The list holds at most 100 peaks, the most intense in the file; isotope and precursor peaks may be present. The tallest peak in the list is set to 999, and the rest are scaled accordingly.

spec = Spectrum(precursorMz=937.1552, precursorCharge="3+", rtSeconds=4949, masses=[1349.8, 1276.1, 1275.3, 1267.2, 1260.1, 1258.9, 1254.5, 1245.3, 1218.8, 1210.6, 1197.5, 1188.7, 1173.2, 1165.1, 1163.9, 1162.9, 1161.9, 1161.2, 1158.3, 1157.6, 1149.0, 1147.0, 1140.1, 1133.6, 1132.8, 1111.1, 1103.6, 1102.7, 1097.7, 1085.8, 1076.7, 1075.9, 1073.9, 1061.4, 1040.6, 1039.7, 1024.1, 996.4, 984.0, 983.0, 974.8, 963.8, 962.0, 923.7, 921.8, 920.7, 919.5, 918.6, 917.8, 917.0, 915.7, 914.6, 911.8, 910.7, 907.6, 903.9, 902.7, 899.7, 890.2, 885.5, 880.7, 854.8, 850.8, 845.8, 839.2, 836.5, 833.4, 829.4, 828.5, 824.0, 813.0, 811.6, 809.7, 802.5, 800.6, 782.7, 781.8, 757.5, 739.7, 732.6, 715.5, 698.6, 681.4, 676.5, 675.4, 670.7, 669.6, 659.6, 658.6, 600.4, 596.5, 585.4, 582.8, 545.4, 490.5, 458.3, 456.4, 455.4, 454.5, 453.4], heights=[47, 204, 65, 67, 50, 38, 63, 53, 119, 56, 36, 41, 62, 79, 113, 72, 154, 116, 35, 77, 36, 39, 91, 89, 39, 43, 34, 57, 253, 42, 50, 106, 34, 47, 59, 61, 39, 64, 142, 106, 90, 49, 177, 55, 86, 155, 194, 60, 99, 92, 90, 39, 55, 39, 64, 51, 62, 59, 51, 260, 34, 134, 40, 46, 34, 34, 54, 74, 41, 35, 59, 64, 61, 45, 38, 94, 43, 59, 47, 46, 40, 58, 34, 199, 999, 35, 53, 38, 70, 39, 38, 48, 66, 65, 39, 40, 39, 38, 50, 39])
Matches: {"IFNNGADLSGITEENAPLK(carb)LSQAVHK": "70%"}
Observed mass: 2808.444 Da
Peak labels: y7 = 782.7; y15++ = 854.8; y18++ = 983.0; y22++ = 1161.2; y10 = 1163.9; y10 iso1 = 1165.1

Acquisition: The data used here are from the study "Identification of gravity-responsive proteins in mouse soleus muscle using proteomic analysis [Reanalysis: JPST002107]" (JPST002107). Sample from Mus musculus. Soleus muscle proteins, apparently split into soluble and insoluble fractions, tryptic digestion, LC-MS/MS data-dependent acquisition on LTQ Orbitrap Elite; Mascot search against UniProt, 1% FDR; label-free quantification in Progenesis. Sample conditions: strain: C57BL/6J; material: soleus muscle; treatment: spaceflight. Peptides were generated by digestion with trypsin. Instrument = LTQ Orbitrap Elite. The fragment scans are low resolution (about ±0.5 m/z).